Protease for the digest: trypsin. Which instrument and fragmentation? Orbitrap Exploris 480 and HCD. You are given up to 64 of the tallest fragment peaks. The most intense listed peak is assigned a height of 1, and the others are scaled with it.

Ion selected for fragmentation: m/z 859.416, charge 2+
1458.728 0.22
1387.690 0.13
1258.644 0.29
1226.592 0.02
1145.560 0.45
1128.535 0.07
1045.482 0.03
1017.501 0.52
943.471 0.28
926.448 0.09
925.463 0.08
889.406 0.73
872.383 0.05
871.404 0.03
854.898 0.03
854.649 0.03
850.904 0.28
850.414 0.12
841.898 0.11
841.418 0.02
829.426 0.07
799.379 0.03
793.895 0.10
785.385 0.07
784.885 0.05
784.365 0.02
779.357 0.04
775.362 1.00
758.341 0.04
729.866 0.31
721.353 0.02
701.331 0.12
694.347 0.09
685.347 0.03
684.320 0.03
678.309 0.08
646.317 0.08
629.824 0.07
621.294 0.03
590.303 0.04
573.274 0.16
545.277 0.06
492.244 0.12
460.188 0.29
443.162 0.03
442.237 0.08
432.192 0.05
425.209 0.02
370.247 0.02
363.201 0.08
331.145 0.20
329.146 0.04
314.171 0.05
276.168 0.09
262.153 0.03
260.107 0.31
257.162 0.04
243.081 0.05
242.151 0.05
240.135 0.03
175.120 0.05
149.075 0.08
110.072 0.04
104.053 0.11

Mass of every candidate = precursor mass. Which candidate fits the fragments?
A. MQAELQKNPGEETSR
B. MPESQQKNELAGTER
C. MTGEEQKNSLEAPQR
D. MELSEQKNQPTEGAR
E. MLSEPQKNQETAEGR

A, that is, MQAELQKNPGEETSR.

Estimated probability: 0.99
Identified fragments:
| m/z | ion |
|---|---|
| 775.362 | y7 |
| 889.406 | y8 |
| 1017.501 | y9 |
| 1145.560 | y10 |
| 729.866 | y13++ |
| 260.107 | b2 |
| 460.188 | b4 |
| 1258.644 | y11 |
| 943.471 | b8 |
| 850.904 | parent-NH3++ |
| 1458.728 | y13 |
| 331.145 | b3 |
| 573.274 | b5 |
| 1387.690 | y12 |
| 701.331 | b6 |
| 850.414 | parent-H2O++ |
| 492.244 | y4 |
| 104.053 | immonium M |
| 793.895 | y14++ |
| 694.347 | y12++ |
| 926.448 | b8-NH3 |
| 363.201 | y3 |
| 678.309 | y6 |
| 925.463 | b8-H2O |
| 785.385 | y14-NH3++ |
| 1128.535 | y10-NH3 |
| 829.426 | b7 |
| 629.824 | y11++ |
| 545.277 | a5 |
| 872.383 | y8-NH3 |
| 242.151 | LQ internal |
| 314.171 | AEL internal |
| 432.192 | a4 |
| 243.081 | b2-NH3 |
| 175.120 | y1 |
| 784.885 | y14-H2O++ |
| 329.146 | QAE internal |
| 758.341 | y7-NH3 |
| 257.162 | QK internal |
| 685.347 | y12-H2O++ |
| 443.162 | b4-NH3 |
| 262.153 | y2 |
| 370.247 | LQK internal |
| 721.353 | y13-NH3++ |
| 1226.592 | b11 |